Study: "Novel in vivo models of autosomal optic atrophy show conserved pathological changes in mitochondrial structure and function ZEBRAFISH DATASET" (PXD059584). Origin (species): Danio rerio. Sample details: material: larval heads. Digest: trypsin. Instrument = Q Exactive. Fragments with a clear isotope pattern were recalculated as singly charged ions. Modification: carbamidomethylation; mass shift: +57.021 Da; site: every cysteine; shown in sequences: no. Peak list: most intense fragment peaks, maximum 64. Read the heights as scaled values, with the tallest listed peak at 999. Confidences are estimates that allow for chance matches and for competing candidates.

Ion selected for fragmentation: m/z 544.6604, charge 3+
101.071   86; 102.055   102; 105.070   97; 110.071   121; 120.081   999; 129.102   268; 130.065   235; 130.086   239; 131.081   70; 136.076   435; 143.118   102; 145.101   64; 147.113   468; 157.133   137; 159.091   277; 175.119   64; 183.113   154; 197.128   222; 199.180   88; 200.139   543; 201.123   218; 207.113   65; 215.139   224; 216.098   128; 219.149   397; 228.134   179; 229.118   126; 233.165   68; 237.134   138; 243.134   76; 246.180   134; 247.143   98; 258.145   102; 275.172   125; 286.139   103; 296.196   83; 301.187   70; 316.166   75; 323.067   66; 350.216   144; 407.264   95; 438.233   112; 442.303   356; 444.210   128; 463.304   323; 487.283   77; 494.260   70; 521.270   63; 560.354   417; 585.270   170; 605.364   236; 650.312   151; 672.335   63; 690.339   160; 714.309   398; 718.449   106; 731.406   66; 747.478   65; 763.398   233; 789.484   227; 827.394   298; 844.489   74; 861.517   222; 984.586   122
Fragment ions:
ion	m/z
imm(H)	110.071
y(1)-H2O	129.102
y(1)-NH3	130.086
imm(Y)	136.076
y(1)	147.113
imm(W)	159.091
b(2)	237.134
y(2)	246.180
internal PVV	296.196
b(3)	350.216
y(4)	442.303
b(4)	463.304
b(5)	560.354
y(5)	605.364
y(6)	718.449
y(7)	789.484
Assignment: VHILPPWAIYPVVK (prob. 0.99)
Mods: none
Theoretical neutral mass: 1630.9599 Da
Backbone bonds with an ion: 10 of 13
From protein: Diacylglycerol kinase (dgkaa, A0A2R8Q6S0)
Protein positions: 368-381
Neutral mass: 1630.959 Da